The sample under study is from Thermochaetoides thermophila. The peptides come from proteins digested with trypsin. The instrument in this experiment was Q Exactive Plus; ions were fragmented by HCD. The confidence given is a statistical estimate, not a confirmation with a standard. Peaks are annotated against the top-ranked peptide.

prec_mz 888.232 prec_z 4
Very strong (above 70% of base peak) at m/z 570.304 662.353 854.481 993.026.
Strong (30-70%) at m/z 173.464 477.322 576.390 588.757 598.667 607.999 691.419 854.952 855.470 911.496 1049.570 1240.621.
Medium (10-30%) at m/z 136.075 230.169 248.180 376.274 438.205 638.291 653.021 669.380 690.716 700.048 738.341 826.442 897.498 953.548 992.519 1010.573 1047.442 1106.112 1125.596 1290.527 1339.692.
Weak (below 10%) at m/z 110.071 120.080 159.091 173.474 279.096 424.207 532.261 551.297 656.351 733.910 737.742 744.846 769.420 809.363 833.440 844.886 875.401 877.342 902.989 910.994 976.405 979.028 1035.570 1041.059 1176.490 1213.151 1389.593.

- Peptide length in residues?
  It contains 26 residues.

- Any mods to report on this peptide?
  Yes, this peptide has a TMT 6/10/11-plex tag on the N-terminus, a TMT 6/10/11-plex tag on K7, deamidation on N19 and a TMT 6/10/11-plex tag on K26.

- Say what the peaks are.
  y1 376.27
y2 477.32
y3 576.39
y4 691.42
y5 854.48
y6 953.55
y7 1010.57
y8 1125.60
y9 1240.62
y10 1339.69
b8++ 669.38
b10++ 769.42
b11++ 826.44
b11+++ 551.30
b12++ 854.95
b12+++ 570.30
b13++ 911.50
b13+++ 608.00
b14++ 993.03
b14+++ 662.35
b15++ 1049.57
b15+++ 700.05
b16++ 1106.11
b16+++ 737.74
b18++ 1213.15
b13-NH3++ 902.99
b15-NH3++ 1041.06
int YD 279.10
imm H 110.07
imm Y 136.08
cleaved tag 230.17

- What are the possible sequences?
  [TMT6plex]-AEVAQHK[TMT6plex]DEANGIYIIVDN[Deamidated]GVYDVTK[TMT6plex]
Probability: 99%

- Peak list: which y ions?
  y1, y2, y3, y4, y5, y6, y7, y8, y9 and y10.